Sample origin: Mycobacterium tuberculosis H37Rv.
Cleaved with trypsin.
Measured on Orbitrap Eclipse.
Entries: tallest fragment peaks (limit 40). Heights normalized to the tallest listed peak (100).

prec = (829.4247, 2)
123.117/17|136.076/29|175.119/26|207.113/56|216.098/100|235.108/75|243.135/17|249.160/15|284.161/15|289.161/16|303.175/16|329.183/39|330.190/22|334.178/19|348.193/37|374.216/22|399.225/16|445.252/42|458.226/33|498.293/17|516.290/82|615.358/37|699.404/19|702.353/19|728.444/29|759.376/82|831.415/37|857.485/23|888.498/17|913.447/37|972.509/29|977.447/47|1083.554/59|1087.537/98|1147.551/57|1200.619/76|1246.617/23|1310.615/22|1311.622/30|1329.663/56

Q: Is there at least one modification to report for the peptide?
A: None to report.

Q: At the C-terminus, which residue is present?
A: The residue is arginine (R).

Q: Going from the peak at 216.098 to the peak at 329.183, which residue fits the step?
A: The match is leucine or isoleucine (L/I): gap 113.085, residue mass 113.084.

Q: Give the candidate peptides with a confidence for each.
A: {"TNIEIDDELVAAAQR": "99%"}

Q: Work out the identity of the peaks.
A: 175.119 is y1 | 216.098 is b2 | 243.135 is int IE | 303.175 is y2 | 329.183 is b3 | 374.216 is y3 | 445.252 is y4 | 458.226 is b4 | 516.290 is y5 | 615.358 is y6 | 728.444 is y7 | 857.485 is y8 | 972.509 is y9 | 1087.537 is y10 | 1200.619 is y11 | 1329.663 is y12
Another precursor seems to contribute: AYLYGLM(+15.99)AGGEAGVNR, charge 2, m/z 829.40; its peaks: 235.108 is b2 | 289.161 is y2 | 348.193 is b3 | 702.353 is y7 | 759.376 is y8 | 977.447 is y10 | 1147.551 is y12 | 1310.615 is y13